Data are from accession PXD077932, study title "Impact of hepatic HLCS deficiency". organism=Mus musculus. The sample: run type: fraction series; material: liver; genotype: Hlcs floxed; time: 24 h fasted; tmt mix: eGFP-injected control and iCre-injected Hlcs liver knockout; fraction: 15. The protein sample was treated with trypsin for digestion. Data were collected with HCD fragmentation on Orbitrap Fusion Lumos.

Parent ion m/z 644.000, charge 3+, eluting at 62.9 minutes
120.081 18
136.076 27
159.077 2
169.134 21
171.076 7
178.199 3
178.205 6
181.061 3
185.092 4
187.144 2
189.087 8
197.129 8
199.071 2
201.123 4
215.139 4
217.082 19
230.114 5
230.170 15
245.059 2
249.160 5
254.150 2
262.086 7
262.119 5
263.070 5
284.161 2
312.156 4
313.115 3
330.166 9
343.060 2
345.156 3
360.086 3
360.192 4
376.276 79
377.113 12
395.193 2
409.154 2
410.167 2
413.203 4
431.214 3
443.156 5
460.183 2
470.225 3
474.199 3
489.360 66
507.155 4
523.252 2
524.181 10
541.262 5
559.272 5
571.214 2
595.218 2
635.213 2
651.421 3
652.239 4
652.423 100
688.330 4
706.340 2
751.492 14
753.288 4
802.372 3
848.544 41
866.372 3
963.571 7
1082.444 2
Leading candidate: TDLTGAFNM[Oxidation]DPVYLK[TMT6plex]
Est. probability: 99%
Modified residues: oxidation on M9 and a TMT 6/10/11-plex tag on K15
Bond coverage: 11 of 14
Taxon: Mus musculus
Observed mass: 1928.978 Da
Residues whose order the peaks leave open: T1-D2, G5-A6, N8-M9
Peak assignments:
- imm F, 120.081
- imm Y, 136.076
- int TG, 159.077
- int PV-CO, 169.134
- int LT-CO, 187.144
- a2, 189.087
- int PV, 197.129
- b2-H2O, 199.071
- int LT, 215.139
- b2, 217.082
- int TGA, 230.114
- cleaved tag, 230.170
- int NM[Oxidation], 262.086
- int FN, 262.119
- int M[Oxidation]D, 263.070
- b3-H2O, 312.156
- b3, 330.166
- int PVY, 360.192
- y1, 376.276
- int NM[Oxidation]D, 377.113
- int FNM[Oxidation], 409.154
- b4-H2O, 413.203
- b4, 431.214
- b5-H2O, 470.225
- y2, 489.360
- int FNM[Oxidation]D, 524.181
- b6-H2O, 541.262
- b6, 559.272
- y3, 652.423
- b7-H2O, 688.330
- b7, 706.340
- y4, 751.492
- b8-H2O, 802.372
- y5, 848.544
- y6, 963.571
- b10, 1082.444